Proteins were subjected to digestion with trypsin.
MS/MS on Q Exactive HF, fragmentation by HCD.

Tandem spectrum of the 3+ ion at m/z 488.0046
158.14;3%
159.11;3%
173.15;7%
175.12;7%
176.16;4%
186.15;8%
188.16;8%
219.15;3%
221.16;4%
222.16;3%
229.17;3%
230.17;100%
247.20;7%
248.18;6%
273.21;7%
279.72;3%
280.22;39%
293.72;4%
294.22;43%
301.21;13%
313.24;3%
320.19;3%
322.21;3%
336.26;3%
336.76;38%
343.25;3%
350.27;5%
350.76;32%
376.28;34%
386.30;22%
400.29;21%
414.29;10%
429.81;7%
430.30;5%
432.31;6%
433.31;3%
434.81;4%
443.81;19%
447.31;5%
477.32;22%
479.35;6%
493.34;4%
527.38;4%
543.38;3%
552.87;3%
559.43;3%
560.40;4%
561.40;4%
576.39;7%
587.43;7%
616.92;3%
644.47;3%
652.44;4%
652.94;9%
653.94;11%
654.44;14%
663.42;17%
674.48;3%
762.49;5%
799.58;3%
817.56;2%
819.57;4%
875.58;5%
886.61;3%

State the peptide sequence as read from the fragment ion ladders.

The uncharged mass of the precursor at m/z 488.0046 (3+) is 1460.992 Da.

y ladder from the C-terminus, baseline water + proton = 19.018:
y1 376.28: +357.26 = K(+229.16)
y2 477.32: +101.04 = T
y3 576.39: +99.07 = V
y4 663.42: +87.03 = S
y5 762.49: +99.07 = V
y6 875.58: +113.09 = L/I
Gap from the last y ion to MH+: 586.42 = K(+229.16) with the terminal +229.16

b ladder as read from the N-terminus, with a proton (1.007) as the base:
b1 587.43: +586.42 = K(+229.16) with the terminal +229.16
b3 799.58: +212.15 = a gap that may be L/I + V (this step gives no order)
b4 886.61: +87.03 = S
Gap from the last b ion to MH+ - H2O: 557.38 = an unread stretch

The matching peptide is (+229.16)-K(+229.16)LVSVTK(+229.16); 1460.990 Da is its calculated mass. These steps cannot tell L from I.

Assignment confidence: confident, 99%
Peak identities: tag ion (230.17), b1++ (294.22), y1+ (376.28), b2++ (350.76), y2+ (477.32), b3++ (400.29), b4++ (443.81), y4+ (663.42), b1+ (587.43), y3+ (576.39), y5+ (762.49), y6+ (875.58), b5++ (493.34), b4-H2O++ (434.81), b4+ (886.61), b3+ (799.58), a1+ (559.43)